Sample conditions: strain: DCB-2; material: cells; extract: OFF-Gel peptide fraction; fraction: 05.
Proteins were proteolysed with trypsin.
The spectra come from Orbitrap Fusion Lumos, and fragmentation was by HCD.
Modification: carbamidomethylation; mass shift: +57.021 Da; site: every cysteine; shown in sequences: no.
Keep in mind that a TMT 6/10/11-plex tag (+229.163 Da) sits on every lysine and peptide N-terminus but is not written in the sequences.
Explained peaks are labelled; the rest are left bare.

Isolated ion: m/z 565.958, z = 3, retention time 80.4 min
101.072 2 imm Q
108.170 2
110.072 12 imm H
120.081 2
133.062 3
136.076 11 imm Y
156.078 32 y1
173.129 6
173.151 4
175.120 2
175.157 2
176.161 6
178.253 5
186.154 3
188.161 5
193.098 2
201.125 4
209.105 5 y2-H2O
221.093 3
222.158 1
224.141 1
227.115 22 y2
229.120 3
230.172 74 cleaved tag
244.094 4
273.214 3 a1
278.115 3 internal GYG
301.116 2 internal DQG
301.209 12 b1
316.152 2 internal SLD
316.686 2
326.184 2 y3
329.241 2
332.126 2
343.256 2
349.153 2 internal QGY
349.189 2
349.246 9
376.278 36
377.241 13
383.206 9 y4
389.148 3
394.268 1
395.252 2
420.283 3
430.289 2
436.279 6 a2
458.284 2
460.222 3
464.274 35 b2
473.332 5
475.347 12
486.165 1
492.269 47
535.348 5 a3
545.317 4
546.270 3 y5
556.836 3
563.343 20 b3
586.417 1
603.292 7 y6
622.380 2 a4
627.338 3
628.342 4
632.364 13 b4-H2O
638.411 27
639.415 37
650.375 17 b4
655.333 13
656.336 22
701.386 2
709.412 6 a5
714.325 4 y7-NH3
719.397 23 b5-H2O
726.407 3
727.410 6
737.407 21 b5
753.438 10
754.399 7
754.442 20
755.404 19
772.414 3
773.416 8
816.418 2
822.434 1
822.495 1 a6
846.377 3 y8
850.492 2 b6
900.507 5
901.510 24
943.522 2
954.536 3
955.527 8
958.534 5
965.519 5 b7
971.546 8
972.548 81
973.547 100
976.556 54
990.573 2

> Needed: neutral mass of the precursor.
Using (m/z − 1.00728) × 3, the mass is 1694.852 Da.

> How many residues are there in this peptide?
Peptide length = 14 residues.

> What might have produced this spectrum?
1) AYVSSLDQGYGVAH (confidence 99%)

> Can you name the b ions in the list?
b1, b2, b3, b4, b5, b6 and b7.